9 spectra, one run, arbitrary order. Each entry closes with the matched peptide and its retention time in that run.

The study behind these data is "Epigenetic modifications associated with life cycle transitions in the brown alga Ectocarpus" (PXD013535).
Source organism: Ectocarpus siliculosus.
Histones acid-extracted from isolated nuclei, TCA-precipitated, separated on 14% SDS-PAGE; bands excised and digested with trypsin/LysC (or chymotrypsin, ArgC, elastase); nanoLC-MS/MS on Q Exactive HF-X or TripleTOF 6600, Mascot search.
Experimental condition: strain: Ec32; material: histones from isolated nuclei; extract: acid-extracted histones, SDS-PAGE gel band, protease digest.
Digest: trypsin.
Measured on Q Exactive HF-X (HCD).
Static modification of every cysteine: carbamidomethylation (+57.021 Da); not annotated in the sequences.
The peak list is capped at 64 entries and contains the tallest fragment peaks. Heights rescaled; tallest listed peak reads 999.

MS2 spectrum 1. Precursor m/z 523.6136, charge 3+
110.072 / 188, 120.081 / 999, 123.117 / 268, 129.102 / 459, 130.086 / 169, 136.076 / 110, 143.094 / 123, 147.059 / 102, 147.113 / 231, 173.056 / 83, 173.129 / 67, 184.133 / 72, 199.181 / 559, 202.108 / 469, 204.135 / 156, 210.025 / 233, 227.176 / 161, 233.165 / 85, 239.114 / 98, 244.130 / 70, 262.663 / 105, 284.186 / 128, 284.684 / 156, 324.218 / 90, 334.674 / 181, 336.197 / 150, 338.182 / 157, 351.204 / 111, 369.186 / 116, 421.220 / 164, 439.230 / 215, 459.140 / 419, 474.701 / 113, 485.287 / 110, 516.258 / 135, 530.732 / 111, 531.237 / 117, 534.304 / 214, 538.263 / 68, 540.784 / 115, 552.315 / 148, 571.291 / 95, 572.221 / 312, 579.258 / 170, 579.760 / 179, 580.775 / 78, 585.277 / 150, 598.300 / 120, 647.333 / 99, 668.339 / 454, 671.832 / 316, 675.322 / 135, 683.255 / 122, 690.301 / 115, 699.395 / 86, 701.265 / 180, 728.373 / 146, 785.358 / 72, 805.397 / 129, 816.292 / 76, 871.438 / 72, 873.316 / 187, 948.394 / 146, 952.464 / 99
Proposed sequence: ILFDKFHPGYFGK - confident
Peak annotations:
110.072: imm(H)
120.081: imm(F)
129.102: y1-H2O+
130.086: y1-NH3+
136.076: imm(Y)
147.113: y1+
199.181: a2+
204.135: y2+
227.176: b2+
334.674: y6++
351.204: y3+
538.263: internal FDKF
540.784: y9++
571.291: y5+
598.300: y10++
668.339: y6+
671.832: y11++
728.373: y12++
805.397: y7+
952.464: y8+
Elution time: 59.0 minutes

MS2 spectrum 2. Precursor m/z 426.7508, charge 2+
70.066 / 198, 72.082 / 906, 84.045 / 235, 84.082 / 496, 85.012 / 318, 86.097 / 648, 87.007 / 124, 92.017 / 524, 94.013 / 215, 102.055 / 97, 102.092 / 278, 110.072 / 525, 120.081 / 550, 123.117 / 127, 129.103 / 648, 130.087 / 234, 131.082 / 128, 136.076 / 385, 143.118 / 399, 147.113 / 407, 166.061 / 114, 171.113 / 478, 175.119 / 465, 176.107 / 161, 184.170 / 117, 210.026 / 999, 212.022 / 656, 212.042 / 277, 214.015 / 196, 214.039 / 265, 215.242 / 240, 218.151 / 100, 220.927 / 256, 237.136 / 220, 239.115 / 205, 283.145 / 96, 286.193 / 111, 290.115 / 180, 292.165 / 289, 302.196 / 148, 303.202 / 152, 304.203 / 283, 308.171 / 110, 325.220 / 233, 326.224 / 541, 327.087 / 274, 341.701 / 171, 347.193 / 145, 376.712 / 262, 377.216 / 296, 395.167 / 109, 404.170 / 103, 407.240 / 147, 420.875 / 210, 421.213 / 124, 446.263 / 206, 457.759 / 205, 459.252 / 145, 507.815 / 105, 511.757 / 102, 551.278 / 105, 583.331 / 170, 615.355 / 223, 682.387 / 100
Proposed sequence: VAVHVAEK - confident
Peak annotations:
72.082: imm(V)
84.045: imm(E-H2O)
84.082: imm(K-NH3)
102.055: imm(E)
110.072: imm(H)
129.103: y1-H2O+
130.087: y1-NH3+
143.118: a2+
147.113: y1+
171.113: b2+
292.165: y5++
308.171: internal AVH
341.701: y6++
347.193: y3+
377.216: y7++
407.240: b4+
446.263: y4+
682.387: y6+
Elution time: 21.0 minutes

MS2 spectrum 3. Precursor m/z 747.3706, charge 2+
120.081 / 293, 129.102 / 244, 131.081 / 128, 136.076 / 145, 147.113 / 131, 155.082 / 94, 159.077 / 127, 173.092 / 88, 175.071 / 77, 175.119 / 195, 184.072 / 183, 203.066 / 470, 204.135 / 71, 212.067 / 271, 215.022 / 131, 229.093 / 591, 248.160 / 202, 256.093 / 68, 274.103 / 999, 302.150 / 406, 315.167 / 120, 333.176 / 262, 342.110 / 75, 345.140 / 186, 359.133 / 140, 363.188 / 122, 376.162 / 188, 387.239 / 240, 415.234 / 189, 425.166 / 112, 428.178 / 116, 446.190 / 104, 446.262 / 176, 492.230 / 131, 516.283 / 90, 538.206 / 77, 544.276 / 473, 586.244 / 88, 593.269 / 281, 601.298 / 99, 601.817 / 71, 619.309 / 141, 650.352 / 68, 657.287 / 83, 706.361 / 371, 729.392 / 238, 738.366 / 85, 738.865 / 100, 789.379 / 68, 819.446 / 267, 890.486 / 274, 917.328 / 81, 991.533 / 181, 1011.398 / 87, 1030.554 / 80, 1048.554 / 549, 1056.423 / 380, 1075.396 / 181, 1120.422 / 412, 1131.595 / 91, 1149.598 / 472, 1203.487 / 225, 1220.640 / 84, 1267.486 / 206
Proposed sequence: SDAATGTAILTEDTK - confident
Peak annotations:
129.102: y1-H2O+
131.081: internal TG-CO
147.113: y1+
155.082: internal AT-H2O
159.077: internal TG
173.092: internal AT
175.071: a2+
203.066: b2+
248.160: y2+
256.093: b3-H2O+
274.103: b3+
345.140: b4+
363.188: y3+
428.178: b5-H2O+
446.190: b5+
492.230: y4+
586.244: b7-H2O+
601.817: y12-H2O++
657.287: b8-H2O+
706.361: y6+
738.366: prec-H2O++
738.865: prec-NH3++
819.446: y7+
890.486: y8+
991.533: y9+
1048.554: y10+
1131.595: y11-H2O+
1149.598: y11+
1220.640: y12+
Elution time: 47.0 minutes

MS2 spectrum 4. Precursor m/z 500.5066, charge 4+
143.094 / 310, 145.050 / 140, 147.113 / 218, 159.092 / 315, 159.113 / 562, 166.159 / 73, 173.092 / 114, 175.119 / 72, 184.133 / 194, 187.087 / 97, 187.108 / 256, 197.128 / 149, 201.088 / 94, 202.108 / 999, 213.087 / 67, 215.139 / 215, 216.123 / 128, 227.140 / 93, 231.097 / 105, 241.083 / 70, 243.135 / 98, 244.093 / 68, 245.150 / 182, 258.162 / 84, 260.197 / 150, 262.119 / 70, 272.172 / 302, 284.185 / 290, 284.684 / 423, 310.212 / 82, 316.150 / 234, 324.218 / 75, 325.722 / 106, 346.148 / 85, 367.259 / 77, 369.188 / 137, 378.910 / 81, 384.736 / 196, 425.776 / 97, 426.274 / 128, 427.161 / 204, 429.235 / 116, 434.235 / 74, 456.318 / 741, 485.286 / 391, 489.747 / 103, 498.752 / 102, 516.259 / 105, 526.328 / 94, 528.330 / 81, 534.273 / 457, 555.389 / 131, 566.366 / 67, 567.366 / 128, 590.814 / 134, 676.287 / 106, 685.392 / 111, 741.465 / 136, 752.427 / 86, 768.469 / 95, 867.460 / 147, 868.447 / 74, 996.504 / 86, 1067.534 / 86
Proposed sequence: SVELFNELAEDADKYKK - confident
Peak annotations:
147.113: y1+
159.113: a2+
187.108: b2+
316.150: b3+
429.235: b4+
434.235: y7++
489.747: y8-H2O++
498.752: y8++
534.273: y9++
566.366: y4+
590.814: y10++
752.427: y6+
867.460: y7+
996.504: y8+
1067.534: y9+
Elution time: 63.1 minutes

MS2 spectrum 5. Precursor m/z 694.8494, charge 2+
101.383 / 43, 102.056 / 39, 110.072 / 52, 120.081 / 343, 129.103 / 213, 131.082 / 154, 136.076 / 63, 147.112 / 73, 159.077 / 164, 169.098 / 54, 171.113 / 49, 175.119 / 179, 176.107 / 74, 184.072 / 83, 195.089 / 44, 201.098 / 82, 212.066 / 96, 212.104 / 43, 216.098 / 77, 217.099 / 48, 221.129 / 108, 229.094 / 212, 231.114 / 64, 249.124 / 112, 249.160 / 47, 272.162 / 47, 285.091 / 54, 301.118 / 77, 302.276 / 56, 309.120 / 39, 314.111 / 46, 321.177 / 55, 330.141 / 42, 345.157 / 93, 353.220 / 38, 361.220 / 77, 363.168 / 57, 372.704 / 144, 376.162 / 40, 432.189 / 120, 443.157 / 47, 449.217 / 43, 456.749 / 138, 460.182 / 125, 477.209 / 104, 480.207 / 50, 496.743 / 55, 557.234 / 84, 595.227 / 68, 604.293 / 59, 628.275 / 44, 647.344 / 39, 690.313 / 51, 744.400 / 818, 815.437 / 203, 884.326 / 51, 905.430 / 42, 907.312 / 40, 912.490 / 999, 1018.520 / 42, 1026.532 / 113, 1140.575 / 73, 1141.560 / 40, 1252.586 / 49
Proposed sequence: FTNNPAPNTASVR - confident
Peak annotations:
120.081: imm(F)
131.082: internal AS-CO
159.077: internal AS
169.098: internal PA
175.119: y1+
201.098: internal NN-CO
212.104: internal NP
216.098: internal TN
221.129: a2+
229.094: internal NN
231.114: b2-H2O+
249.124: b2+
330.141: internal TNN
345.157: b3-H2O+
361.220: y3+
363.168: b3+
372.704: y7++
449.217: a4+
456.749: y9++
460.182: b4-NH3+
477.209: b4+
557.234: b5-NH3+
628.275: b6-NH3+
647.344: y6+
744.400: y7+
815.437: y8+
912.490: y9+
1026.532: y10+
1140.575: y11+
Elution time: 33.2 minutes

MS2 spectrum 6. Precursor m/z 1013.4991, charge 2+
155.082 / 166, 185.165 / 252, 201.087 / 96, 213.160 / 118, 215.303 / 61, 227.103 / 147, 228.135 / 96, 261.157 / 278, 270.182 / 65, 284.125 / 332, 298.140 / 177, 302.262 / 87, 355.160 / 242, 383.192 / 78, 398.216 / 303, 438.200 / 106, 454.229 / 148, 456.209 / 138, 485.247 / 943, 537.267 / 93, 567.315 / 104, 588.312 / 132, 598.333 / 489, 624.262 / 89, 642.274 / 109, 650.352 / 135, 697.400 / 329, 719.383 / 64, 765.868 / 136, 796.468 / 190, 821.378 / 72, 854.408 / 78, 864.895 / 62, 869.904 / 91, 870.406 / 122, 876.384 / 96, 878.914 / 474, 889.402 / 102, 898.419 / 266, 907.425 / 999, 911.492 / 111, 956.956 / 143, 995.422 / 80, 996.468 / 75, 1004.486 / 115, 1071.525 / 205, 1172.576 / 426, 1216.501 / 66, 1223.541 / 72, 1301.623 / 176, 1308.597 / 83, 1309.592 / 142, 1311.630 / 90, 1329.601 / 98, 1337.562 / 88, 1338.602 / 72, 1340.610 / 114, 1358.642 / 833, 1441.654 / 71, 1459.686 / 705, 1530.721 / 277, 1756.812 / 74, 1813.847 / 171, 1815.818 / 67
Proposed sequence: IVGPEATGETCDVVISHGGK - confident
Peak annotations:
155.082: internal GP
185.165: a2+
201.087: internal EA
213.160: b2+
227.103: internal PE
261.157: y3+
270.182: b3+
284.125: internal GPE
298.140: internal PEA
355.160: internal GPEA
383.192: internal VGPE
398.216: y4+
456.209: internal PEATG
485.247: y5+
567.315: b6+
598.333: y6+
650.352: b7-H2O+
697.400: y7+
765.868: y15++
796.468: y8+
821.378: y16-H2O++
869.904: y17-H2O++
870.406: y17-NH3++
878.914: y17++
898.419: y18-H2O++
907.425: y18++
911.492: y9+
956.956: y19++
1004.486: prec-H2O++
1071.525: y10+
1172.576: y11+
1301.623: y12+
1329.601: b13+
1358.642: y13+
1459.686: y14+
1530.721: y15+
1756.812: y17+
1813.847: y18+
Elution time: 45.3 minutes

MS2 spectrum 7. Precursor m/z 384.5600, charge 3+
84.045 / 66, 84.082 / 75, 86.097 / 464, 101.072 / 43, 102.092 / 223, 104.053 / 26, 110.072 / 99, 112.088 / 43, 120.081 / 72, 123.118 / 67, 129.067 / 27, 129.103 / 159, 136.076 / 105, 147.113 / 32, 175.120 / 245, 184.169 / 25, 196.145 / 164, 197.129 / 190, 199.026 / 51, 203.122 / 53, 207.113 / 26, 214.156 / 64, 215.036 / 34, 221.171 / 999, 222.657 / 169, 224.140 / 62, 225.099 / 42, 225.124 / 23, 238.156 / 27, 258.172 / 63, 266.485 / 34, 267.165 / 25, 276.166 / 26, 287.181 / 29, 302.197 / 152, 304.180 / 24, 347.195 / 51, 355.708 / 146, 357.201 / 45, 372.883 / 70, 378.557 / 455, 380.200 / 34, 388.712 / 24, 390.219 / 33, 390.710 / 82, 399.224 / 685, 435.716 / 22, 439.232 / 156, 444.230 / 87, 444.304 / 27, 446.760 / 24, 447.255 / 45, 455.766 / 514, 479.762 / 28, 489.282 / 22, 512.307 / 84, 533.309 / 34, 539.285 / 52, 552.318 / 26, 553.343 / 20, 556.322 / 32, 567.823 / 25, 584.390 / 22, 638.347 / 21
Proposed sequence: QLISHEIRR - confident
Peak annotations:
84.045: imm(E-H2O)
86.097: imm(L/I)
101.072: a1+
110.072: imm(H)
112.088: imm(R-NH3)
175.120: y1+
214.156: a2+
222.657: y3++
224.140: b2-H2O+
225.099: internal SH
225.124: b2-NH3+
266.485: y6+++
287.181: y4++
304.180: y7+++
347.195: y5-NH3++
355.708: y5++
378.557: prec-H2O+++
390.219: y6-H2O++
390.710: y6-NH3++
399.224: y6++
444.304: y3+
446.760: y7-H2O++
447.255: y7-NH3++
455.766: y7++
489.282: b8++
512.307: y8++
556.322: y4-NH3+
Elution time: 23.4 minutes

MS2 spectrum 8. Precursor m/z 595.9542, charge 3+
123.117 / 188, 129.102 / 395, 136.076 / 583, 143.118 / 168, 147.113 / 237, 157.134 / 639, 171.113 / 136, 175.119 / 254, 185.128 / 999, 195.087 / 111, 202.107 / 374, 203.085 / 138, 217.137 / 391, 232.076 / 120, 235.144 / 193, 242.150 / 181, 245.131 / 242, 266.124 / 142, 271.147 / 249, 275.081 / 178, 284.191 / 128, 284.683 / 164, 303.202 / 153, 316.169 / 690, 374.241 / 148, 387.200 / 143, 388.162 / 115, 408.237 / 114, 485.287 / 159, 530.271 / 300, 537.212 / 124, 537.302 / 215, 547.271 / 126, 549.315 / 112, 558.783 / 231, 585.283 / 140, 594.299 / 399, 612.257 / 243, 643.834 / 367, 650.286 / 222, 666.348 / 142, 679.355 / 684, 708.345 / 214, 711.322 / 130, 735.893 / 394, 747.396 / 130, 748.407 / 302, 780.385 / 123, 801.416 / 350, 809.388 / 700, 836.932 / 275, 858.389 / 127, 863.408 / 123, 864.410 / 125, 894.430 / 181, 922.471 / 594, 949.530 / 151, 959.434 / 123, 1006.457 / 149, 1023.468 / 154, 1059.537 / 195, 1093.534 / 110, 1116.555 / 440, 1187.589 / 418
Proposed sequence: VYCNILENNEYAGVK - confident
Peak annotations:
129.102: y1-H2O+
136.076: imm(Y)
147.113: y1+
235.144: a2+
245.131: b2-H2O+
303.202: y3+
374.241: y4+
537.212: b4+
537.302: y5+
650.286: b5+
666.348: y6+
780.385: y7+
894.430: y8+
1006.457: b8+
1023.468: y9+
Further peaks fit a co-eluting peptide: IAMLAVAGHLTQQNYR, charge 3, m/z 595.99; its peaks: y1+ 175.119, b2+ 185.128, b3+ 316.169, y5+ 708.345, y6+ 809.388, y7+ 922.471, y8+ 1059.537, y9+ 1116.555, y10+ 1187.589
Elution time: 58.5 minutes

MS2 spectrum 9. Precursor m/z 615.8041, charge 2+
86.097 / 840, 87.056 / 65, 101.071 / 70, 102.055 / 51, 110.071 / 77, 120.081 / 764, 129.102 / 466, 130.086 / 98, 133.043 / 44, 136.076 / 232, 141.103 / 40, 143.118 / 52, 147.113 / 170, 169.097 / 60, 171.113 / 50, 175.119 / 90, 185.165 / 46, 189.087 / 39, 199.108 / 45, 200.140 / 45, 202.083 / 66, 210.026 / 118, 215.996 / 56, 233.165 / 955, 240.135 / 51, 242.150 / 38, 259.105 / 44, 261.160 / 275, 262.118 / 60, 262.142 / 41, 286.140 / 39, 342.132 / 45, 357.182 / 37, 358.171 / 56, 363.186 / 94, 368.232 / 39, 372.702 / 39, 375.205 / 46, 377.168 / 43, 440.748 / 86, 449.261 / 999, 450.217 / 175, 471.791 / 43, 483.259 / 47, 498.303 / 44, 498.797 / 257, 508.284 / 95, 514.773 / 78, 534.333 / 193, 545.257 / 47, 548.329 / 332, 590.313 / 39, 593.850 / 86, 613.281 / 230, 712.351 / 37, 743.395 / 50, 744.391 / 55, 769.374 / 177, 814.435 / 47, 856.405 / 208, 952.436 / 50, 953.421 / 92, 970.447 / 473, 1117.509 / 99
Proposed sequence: LFNSGVYSTDK - confident
Peak annotations:
86.097: imm(L/I)
87.056: imm(N)
120.081: imm(F)
129.102: y1-H2O+
130.086: y1-NH3+
136.076: imm(Y)
147.113: y1+
189.087: internal ST
202.083: internal NS
233.165: a2+
259.105: internal NSG
261.160: b2+
262.118: internal FN
262.142: y2+
358.171: b3-NH3+
363.186: y3+
375.205: b3+
450.217: y4+
613.281: y5+
712.351: y6+
769.374: y7+
856.405: y8+
952.436: b9-NH3+
953.421: y9-NH3+
970.447: y9+
1117.509: y10+
Elution time: 43.7 minutes